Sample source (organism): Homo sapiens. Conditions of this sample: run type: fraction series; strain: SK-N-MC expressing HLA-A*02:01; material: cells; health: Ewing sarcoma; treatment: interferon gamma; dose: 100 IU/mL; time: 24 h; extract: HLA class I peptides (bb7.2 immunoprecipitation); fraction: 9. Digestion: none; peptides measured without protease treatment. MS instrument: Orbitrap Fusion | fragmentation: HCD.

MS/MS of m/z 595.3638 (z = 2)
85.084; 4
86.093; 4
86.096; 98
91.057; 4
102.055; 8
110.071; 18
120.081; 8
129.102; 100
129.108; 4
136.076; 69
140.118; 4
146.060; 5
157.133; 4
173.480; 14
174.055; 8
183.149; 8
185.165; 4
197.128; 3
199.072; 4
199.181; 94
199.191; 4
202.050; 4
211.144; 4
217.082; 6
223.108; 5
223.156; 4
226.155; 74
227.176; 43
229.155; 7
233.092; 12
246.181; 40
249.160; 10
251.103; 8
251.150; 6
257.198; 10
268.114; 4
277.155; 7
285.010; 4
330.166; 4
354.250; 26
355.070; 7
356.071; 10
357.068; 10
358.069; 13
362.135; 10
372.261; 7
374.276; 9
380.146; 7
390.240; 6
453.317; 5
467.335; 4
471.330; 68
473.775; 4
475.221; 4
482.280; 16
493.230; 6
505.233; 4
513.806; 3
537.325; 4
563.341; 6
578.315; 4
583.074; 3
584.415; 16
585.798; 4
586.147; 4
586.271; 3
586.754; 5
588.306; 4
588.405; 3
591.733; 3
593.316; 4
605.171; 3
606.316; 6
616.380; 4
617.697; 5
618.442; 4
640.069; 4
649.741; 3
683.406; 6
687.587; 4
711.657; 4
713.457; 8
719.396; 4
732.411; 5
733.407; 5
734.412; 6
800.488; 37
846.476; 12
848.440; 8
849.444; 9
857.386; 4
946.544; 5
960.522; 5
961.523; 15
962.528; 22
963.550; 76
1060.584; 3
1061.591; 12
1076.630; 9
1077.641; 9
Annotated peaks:
y2	246.18
y3	374.28
y4	471.33
y5	584.42
y6	713.46
y7	800.49
y8	963.55
y8(2+)	482.28
y9	1076.63
b2	227.18
b3	390.24
b5	606.32
b6	719.40
y2-17	229.16
y4-18	453.32
b5-18	588.31
a2	199.18
a5	578.32
IP-28 internal	183.15
SE-18 internal	199.07
IP internal	211.14
SE internal	217.08
YS-28 internal	223.11
PK internal	226.16
YS-18 internal	233.09
LY-28 internal	249.16
YS internal	251.10
KK internal	257.20
LY internal	277.16
SEI internal	330.17
PKK internal	354.25
YSE-18 internal	362.14
YSE internal	380.15
IPKK internal	467.34
LYSE internal	493.23
L/I immonium	86.10
E immonium	102.06
Y immonium	136.08
y9 iso1	1077.64
Proposed peptides:
1. LLYSEIPKKV - 0.99
Modifications: none
Elemental formula: C57H96N12O15
Monoisotopic mass: 1188.7118 Da
Error: +1.0 ppm
Share of listed intensity explained: 65%
Bonds covered: 8 of 9
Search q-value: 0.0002
Taxon: Homo sapiens
Neutral mass: 1188.713 Da
Order not shown by the fragments: K9-V10